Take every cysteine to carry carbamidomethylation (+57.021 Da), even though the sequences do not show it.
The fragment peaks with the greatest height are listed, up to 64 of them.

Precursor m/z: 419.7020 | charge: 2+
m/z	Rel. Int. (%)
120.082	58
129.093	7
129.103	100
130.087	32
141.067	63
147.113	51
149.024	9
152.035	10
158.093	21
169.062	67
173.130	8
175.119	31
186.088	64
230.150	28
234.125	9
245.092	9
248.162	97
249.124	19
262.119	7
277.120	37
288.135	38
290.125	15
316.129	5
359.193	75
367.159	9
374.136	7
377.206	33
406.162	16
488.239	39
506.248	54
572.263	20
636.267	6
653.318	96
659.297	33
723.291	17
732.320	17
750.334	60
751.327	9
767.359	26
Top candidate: ANFEETK (prob. 0.99)
Mods: none
Matched intensity: 76%
Backbone bonds with an ion: 6 of 6
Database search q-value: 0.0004
Ions assigned:
129.103 y1-H2O
248.162 y2
653.318 y5
359.193 y3-H2O
169.062 b2-NH3
186.088 b2
750.334 y6-NH3
120.082 Imm-F
506.248 y4
147.113 y1
488.239 y4-H2O
277.120 internal FE
377.206 y3
130.087 y1-NH3
230.150 y2-H2O
767.359 y6
158.093 a2
249.124 internal FE-CO
406.162 internal FEE
234.125 internal NF-CO
262.119 internal NF
316.129 b3-NH3

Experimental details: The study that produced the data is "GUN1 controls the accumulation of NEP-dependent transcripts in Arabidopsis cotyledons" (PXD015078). The sample comes from Arabidopsis thaliana. enzyme=trypsin. Instrument = Q Exactive.